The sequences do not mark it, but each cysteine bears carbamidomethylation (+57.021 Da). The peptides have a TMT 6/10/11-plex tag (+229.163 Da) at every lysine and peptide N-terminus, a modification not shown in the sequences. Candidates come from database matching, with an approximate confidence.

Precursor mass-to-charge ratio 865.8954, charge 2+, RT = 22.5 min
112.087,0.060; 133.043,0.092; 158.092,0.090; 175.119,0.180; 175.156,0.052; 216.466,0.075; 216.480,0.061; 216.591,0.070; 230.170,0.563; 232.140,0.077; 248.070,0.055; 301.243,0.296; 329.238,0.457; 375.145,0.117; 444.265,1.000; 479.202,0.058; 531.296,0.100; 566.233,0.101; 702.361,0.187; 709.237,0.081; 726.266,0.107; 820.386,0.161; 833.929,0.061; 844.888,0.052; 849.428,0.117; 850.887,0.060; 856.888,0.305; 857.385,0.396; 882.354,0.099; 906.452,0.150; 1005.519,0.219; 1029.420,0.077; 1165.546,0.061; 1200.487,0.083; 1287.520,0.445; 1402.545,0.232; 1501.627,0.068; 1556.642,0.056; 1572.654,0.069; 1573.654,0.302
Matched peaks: [(175.119, "y1 +R"), (232.140, "y2 +G"), (479.202, "y4 +SC"), (566.233, "y5 +S"), (726.266, "y6 +C"), (882.354, "y8 +GV"), (1029.420, "y9 +F"), (1200.487, "y11 +GN"), (1287.520, "y12 +S"), (1402.545, "y13 +D"), (329.238, "b1 +V"), (444.265, "b2 +D"), (531.296, "b3 +S"), (702.361, "b5 +GN"), (849.428, "b6 +F"), (906.452, "b7 +G"), (1005.519, "b8 +V"), (1165.546, "b9 +C"), (158.092, "y1-NH3"), (375.145, "y3-NH3"), (709.237, "y6-NH3"), (301.243, "a1"), (856.888, "prec-H2O²⁺"), (857.385, "prec-NH3²⁺"), (248.070, "internal CS"), (112.087, "immonium R-NH3"), (133.043, "immonium C(cam)"), (230.170, "tag ion")]
Best candidate: VDSGNFGVCSSCGR
Confidence: high, 99%
Also possible: -
Formula: C66[13C]4H112N21[15N]O25S2
Mass error: +2.7 ppm
Bond coverage: 11 of 13
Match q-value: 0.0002

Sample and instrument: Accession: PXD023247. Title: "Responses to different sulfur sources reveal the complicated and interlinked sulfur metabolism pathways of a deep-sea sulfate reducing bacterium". The biological source of the sample is Oceanidesulfovibrio marinus. Sample conditions: run type: fraction series; strain: CS1; material: cells. The enzyme used for digestion was trypsin. The peptide ions were fragmented by HCD; the mass spectrometer was Q Exactive Plus.